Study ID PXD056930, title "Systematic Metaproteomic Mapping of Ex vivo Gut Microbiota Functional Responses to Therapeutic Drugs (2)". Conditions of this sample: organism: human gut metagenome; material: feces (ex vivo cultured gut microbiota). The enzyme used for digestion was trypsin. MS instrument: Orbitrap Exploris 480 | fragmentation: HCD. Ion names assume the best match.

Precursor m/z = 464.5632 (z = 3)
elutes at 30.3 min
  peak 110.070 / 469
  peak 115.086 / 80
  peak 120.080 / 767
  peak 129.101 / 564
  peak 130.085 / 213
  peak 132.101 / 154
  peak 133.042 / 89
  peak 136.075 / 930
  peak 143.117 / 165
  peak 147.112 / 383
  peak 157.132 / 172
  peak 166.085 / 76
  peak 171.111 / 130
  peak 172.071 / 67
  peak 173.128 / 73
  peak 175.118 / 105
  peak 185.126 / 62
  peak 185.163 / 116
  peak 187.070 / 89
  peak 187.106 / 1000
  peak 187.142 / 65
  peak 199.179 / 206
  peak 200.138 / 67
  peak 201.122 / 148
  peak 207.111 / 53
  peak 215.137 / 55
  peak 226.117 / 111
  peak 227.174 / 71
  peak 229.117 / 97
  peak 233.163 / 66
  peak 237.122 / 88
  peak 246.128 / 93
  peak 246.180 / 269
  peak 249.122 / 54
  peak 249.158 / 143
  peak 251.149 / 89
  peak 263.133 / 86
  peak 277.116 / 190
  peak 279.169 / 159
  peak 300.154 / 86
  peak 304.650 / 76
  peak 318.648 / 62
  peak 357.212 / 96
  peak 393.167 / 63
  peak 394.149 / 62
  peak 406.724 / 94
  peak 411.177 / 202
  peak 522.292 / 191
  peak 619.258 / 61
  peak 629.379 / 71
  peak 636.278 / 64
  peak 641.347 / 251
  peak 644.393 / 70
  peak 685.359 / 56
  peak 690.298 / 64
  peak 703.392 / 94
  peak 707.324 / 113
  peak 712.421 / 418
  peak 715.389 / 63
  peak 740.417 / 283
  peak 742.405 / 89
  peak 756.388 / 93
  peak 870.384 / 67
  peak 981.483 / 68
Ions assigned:
* 110.07 = H immonium
* 120.08 = F immonium
* 129.10 = y1-H2O
* 130.09 = y1-NH3
* 133.04 = a1
* 136.08 = Y immonium
* 147.11 = y1
* 201.12 = internal-EV-CO
* 226.12 = internal-PQ
* 229.12 = internal-EV
* 246.13 = a2
* 246.18 = y2
* 249.12 = internal-FE-CO
* 251.15 = internal-LH
* 277.12 = internal-FE
* 318.65 = b5++
* 357.21 = y3-H2O
* 393.17 = b3-H2O
* 411.18 = b3
* 522.29 = y4
* 619.26 = b5-NH3
* 685.36 = y5
* 690.30 = b6-NH3
* 707.32 = b6
* 756.39 = y6
* 870.38 = b7
Candidate sequences: {"C[Carbamidomethyl]LHPQAYFEVK": "99%"}
Modifications: carbamidomethylation on C1 | Mass error: -1.9 ppm | Share of listed intensity explained: 52% | Backbone bonds with an ion: 6 of 10 | Specificity: one end was not made by the enzyme | Order not shown by the fragments: C1-H3, P4-Q5, F8-E9